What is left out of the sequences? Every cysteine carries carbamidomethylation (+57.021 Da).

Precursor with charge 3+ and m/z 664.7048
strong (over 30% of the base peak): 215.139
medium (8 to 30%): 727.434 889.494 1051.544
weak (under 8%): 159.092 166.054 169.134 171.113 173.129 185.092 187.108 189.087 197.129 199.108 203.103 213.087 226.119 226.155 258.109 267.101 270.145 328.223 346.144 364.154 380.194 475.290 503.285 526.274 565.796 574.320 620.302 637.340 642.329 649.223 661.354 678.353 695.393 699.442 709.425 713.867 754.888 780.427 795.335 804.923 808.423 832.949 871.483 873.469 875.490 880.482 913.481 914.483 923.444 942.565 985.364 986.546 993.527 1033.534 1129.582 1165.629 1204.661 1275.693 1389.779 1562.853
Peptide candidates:
1. KSSSIASFKDPKISTSLPV | high, 90%
Modifications: none; Chemical formula: C89H150N22O29; Calculated monoisotopic mass: 1991.0939 Da; Bond coverage: 8 of 18; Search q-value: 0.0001; Neutral mass: 1991.093 Da
Peaks accounted for:
  185.092 int DP-CO
  189.087 int ST
  197.129 y_2-H2O
  199.108 b_2-NH3
  213.087 int DP
  215.139 y_2
  226.155 int PK
  328.223 y_3
  475.290 a_5
  503.285 b_5
  526.274 b_10²⁺
  565.796 b_11-H2O²⁺
  574.320 b_6
  661.354 b_7
  695.393 b_13²⁺
  780.427 b_15-H2O²⁺
  808.423 b_8
  832.949 b_16²⁺
  880.482 b_17-H2O²⁺
  889.494 b_17²⁺
  1033.534 b_10-H2O
  1051.544 b_10
  1389.779 b_13

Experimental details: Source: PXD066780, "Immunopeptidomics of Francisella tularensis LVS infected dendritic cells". The study identifies MHC class II peptides from Francisella tularensis presented by mouse bone marrow-derived dendritic cells infected with the LVS strain or its dsbA deletion mutant, with lipopolysaccharide-stimulated uninfected cells as controls. It also compares the proteomes of in vitro cultured LVS and LVS dsbA mutant bacteria by label-free quantitation. Which protease was used? None; the peptides were measured undigested. The measurements were made on Q Exactive.